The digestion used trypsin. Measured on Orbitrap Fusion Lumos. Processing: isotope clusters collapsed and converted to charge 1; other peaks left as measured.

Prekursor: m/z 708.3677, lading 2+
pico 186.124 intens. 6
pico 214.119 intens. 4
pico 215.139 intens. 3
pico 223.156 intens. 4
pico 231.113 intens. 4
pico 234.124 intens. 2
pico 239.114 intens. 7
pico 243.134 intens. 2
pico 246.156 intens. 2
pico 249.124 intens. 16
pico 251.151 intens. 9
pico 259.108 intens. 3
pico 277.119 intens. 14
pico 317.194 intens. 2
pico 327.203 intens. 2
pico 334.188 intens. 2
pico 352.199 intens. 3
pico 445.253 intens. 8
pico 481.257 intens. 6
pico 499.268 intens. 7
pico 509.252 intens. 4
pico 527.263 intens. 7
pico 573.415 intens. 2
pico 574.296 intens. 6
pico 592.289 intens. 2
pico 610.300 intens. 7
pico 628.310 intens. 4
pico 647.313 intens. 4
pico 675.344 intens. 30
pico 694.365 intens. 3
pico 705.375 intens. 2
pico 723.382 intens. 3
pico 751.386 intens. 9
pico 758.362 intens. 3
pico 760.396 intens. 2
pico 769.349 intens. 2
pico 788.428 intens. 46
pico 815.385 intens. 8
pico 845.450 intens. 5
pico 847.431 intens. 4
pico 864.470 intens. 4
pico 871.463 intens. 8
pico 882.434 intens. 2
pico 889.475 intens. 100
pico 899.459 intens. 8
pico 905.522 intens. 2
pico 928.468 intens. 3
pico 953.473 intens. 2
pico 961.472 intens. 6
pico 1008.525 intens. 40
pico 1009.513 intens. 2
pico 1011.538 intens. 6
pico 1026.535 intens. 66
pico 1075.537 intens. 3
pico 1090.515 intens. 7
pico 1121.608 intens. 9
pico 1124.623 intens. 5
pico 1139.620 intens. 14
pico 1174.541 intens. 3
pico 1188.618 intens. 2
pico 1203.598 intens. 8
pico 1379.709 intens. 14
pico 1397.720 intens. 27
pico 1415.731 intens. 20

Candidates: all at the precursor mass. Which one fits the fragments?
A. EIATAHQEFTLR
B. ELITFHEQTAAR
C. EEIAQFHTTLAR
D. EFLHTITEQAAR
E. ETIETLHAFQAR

Best fit: D
In terms of matched b and y ions, the counts are 2 for A, 4 for B, 2 for C, 12 for D and 1 for E.

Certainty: almost certain
Annotation: 215.139 -> internal-TI; 223.156 -> internal-LH-CO; 239.114 -> internal-HT; 246.156 -> y2; 249.124 -> a2; 251.151 -> internal-LH; 259.108 -> b2-H2O; 277.119 -> b2; 317.194 -> y3; 334.188 -> internal-LHT-H2O; 352.199 -> internal-LHT; 445.253 -> y4; 499.268 -> a4; 509.252 -> b4-H2O; 527.263 -> b4; 574.296 -> y5; 610.300 -> b5-H2O; 628.310 -> b5; 675.344 -> y6; 723.382 -> b6-H2O; 788.428 -> y7; 871.463 -> y8-H2O; 889.475 -> y8; 953.473 -> b8-H2O; 1008.525 -> y9-H2O; 1009.513 -> y9-NH3; 1026.535 -> y9; 1121.608 -> y10-H2O; 1139.620 -> y10; 1415.731 -> p